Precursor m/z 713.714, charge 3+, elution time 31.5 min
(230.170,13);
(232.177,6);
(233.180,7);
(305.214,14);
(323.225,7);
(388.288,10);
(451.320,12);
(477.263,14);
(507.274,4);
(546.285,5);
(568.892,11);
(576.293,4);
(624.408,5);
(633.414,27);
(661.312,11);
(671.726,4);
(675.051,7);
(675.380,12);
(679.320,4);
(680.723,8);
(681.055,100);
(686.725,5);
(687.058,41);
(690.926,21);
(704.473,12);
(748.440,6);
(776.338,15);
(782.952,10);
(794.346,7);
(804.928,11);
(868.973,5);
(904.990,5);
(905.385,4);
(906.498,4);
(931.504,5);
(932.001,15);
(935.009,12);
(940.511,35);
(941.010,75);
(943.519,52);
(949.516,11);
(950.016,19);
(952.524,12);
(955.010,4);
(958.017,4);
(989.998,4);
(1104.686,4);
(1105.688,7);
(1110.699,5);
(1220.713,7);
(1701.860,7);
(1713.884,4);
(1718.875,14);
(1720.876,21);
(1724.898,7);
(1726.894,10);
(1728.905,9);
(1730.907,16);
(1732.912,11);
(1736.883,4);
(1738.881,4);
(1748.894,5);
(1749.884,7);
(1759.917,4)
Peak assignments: y1+ +K[TMTpro] (451.320), y3+ +PR (704.473), y4++ +K[TMTpro] (568.892), y5++ +E (633.414), y6++ +D (690.926), y7++ +D (748.440), b2+ +[TMTpro]-GD (477.263), y5-H2O++ (624.408), y8-H3PO4++ (782.952), b3-H3PO4+ (546.285), b4-H3PO4+ (661.312), b5-H3PO4+ (776.338), b6-H3PO4+ (905.385), p-H3PO4+++ (681.055), cleaved tag (305.214)
Proposed sequence: [TMTpro]-GDS[Phospho]DDEK[TMTpro]PRK[TMTpro] (confident)
Chemical formula: C69[13C]21H151N18[15N]6O32P
Intensity explained: 32%
Bonds covered: 7 of 9
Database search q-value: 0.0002
Protein: Apoptotic chromatin condensation inducer in the nucleus (ACIN1, Q9UKV3)
Protein positions: 214-223
Neutral mass: 2138.120 Da
Stretches of unproven order: G1-D2, P8-R9

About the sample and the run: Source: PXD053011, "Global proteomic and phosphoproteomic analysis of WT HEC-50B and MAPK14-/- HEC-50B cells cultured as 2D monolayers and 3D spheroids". The specimen is from Homo sapiens. The study asks how 3D spheroid culture, which mimics malignant peritoneal effusion, changes the proteome and phosphoproteome of high grade endometrial carcinoma cells, and whether the kinase MAPK14 (p38a) is needed for these changes. Wild type and MAPK14 knockout HEC-50B cells were grown as 2D monolayers or 3D spheroids for 12 days in biological triplicate, then TMTpro 16plex labelled and pooled. These runs are the phosphopeptide-enriched fractions of the pooled plex. Conditions of this sample: strain: HEC-50B; material: cells; time: 12 days culture; extract: phosphopeptides (Fe-NTA enrichment); mixed conditions: wild type and MAPK14 knockout, 2D monolayer and 3D spheroid; fraction: 4. The protease here was trypsin. MS instrument: Orbitrap Exploris 480 | fragmentation: HCD.